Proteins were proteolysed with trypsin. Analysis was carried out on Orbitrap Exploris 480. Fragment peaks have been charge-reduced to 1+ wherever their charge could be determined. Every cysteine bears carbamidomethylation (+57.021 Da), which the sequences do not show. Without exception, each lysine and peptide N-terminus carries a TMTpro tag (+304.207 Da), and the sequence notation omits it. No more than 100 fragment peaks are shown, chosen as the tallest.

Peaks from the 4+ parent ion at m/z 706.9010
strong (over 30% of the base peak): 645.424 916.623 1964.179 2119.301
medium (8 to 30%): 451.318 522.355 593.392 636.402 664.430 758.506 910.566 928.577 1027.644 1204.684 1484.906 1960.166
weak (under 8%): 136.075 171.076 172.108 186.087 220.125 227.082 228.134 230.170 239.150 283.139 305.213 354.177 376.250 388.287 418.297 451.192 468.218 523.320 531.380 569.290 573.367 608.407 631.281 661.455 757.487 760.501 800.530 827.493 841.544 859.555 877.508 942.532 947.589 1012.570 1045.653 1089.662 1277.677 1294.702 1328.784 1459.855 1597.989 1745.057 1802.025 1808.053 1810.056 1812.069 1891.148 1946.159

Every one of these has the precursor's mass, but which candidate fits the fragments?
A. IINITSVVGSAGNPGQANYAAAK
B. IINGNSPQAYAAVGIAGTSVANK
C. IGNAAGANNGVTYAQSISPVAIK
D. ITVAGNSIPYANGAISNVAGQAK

A, which is IINITSVVGSAGNPGQANYAAAK.

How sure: very strong, 99%
Assignments:
* 645.42 = b(3)
* 928.58 = b(6)-H2O
* 522.36 = y(2)
* 758.51 = b(4)
* 593.39 = y(3)
* 664.43 = y(4)
* 451.32 = y(1)
* 1027.64 = b(7)-H2O
* 1294.70 = y(10)
* 859.56 = b(5)
* 841.54 = b(5)-H2O
* 418.30 = b(1)
* 136.08 = Y immonium
* 531.38 = b(2)
* 283.14 = int. PGQ
* 827.49 = y(5)
* 305.21 = whole tag
* 631.28 = int. PGQANY
* 1012.57 = y(7)
* 1045.65 = b(7)
* 468.22 = int. PGQAN
* 354.18 = int. PGQA
* 1277.68 = y(10)-NH3